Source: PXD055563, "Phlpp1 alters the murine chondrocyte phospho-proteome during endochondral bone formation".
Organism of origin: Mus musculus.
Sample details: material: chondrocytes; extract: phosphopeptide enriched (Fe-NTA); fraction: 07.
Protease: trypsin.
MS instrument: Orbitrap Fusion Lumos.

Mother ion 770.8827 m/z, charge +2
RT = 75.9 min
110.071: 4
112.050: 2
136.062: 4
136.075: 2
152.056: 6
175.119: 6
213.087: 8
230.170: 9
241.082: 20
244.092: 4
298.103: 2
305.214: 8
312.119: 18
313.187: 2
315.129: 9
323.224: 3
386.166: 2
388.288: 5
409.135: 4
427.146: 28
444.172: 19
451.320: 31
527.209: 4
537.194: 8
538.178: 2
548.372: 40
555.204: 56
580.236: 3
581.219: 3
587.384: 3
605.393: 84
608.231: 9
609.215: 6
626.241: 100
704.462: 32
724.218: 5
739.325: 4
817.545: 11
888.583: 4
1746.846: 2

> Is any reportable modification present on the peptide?
Yes, it carries acetylation on the N-terminus, phosphorylation on S1 and a TMTpro tag on K11.

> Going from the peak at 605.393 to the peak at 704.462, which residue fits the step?
Taking the difference yields 99.069, in agreement with valine (V), residue mass 99.068.

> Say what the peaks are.
451.320 = y1 +K[TMTpro], 548.372 = y2 +P, 605.393 = y3 +G, 704.462 = y4 +V, 817.545 = y5 +L, 888.583 = y6 +A, 724.218 = b6, 587.384 = y3-H2O, 241.082 = b2-H3PO4, 312.119 = b3-H3PO4, 427.146 = b4-H3PO4, 555.204 = b5-H3PO4, 626.241 = b6-H3PO4, 739.325 = b7-H3PO4, 244.092 = int. DQ, 313.187 = int. QAL, 315.129 = int. ADQ, 386.166 = int. ADQA, 444.172 = int. EADQ, 305.214 = tag ion

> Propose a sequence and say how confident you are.
#1 [Acetyl]-S[Phospho]EADQALVGPK[TMTpro] (confident, 99%)